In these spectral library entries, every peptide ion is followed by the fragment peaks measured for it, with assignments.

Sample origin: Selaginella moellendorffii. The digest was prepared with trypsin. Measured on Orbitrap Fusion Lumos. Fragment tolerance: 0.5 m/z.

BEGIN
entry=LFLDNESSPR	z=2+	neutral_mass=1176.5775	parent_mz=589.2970
233.31,4% [a2]
261.31,7% [b2]
272.16,4%
359.29,4% [y3]
369.25,2%
443.01,11%
443.93,3%
446.36,6% [y4]
459.39,6%
489.42,3% [b4]
506.63,3%
516.65,3%
518.37,5%
525.77,2%
528.50,2%
533.06,7%
547.78,2%
548.53,11%
556.59,7%
558.63,4%
562.35,2%
564.35,100%
565.17,18%
567.33,3%
570.68,6%
571.61,12%
572.35,4%
574.32,3%
575.37,3% [y5]
576.56,13%
577.38,8%
578.13,3%
579.15,5%
580.21,17% [prec-H2O^2]
581.06,19%
582.23,2%
603.51,2% [b5]
626.50,3%
631.49,7%
632.57,4%
687.45,3%
689.49,6% [y6]
690.47,2% [y6 13C]
715.59,4%
716.52,4%
732.57,2% [b6]
734.49,3%
776.78,7%
801.47,3% [b7-H2O]
804.53,17% [y7]
805.59,6% [y7 13C]
810.65,7%
826.65,2%
845.88,4%
884.68,5%
885.69,4%
889.72,2%
906.63,2% [b8]
907.72,3%
908.67,3%
917.68,35% [y8]
918.65,15% [y8 13C]
920.62,4%
925.62,3%
END
Match probability: 0.99

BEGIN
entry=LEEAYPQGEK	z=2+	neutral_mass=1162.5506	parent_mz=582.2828
215.21,7% [a2]
243.19,17% [b2]
372.30,6% [b3]
443.24,13% [b4]
474.41,16%
477.20,6%
522.16,5%
525.57,5%
526.45,6%
528.43,5%
530.49,13%
533.56,14%
537.74,5%
543.72,5%
544.90,6%
549.55,6%
550.54,8%
551.52,9%
552.61,5%
553.61,6%
554.45,5%
556.25,5%
557.03,5%
558.38,59% [y5]
559.43,22% [y5 13C]
560.58,21%
561.48,7%
562.22,8%
563.50,15%
564.56,23%
565.45,11%
566.67,13%
567.51,10%
569.61,13%
570.54,18%
571.64,13%
572.70,39%
573.61,100% [prec-H2O^2]
575.54,9%
599.75,5%
606.47,17% [b5]
607.50,7% [b5 13C]
642.84,5%
661.66,6%
671.82,14%
674.83,6%
675.65,5%
707.95,5%
718.20,6%
721.48,34% [y6]
722.52,9% [y6 13C]
733.84,5%
745.74,5%
756.77,5%
757.84,6%
792.61,23% [y7]
793.57,7% [y7 13C]
799.98,6%
911.67,6%
912.57,6%
921.63,81% [y8]
922.62,26% [y8 13C]
1041.76,8%
1042.77,7%
END
Match probability: 0.99

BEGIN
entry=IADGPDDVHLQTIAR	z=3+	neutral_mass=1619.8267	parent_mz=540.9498
185.26,4% [b2]
223.28,2%
251.19,10%
300.24,2% [b3]
406.45,3%
419.66,2%
460.68,2%
462.47,5%
463.29,2%
469.36,7% [y8^2]
470.14,3%
472.94,2%
473.70,3%
477.56,4%
479.56,5%
480.20,2%
490.37,3%
497.42,2%
501.62,2%
504.50,8%
505.41,3%
511.61,2%
514.29,2%
519.02,2%
520.01,2%
521.41,2%
522.56,9%
523.43,6%
528.55,2%
529.41,2%
531.66,11%
532.82,5%
534.30,2%
566.42,3%
578.37,7%
590.49,3%
591.57,2%
603.36,2%
633.19,13% [y11^2]
634.14,2%
661.61,22% [y12^2]
662.42,3%
666.43,2%
674.43,3%
675.56,2%
684.41,2%
695.71,2%
710.13,8%
711.14,2%
719.21,100% [y13^2]
720.14,16%
745.85,3%
746.63,2%
754.66,14% [y14^2]
755.50,3%
759.62,2%
794.63,3%
795.70,2%
831.60,37%
832.62,6%
923.75,5%
924.79,2%
925.80,2%
944.77,2%
END
Match probability: 0.99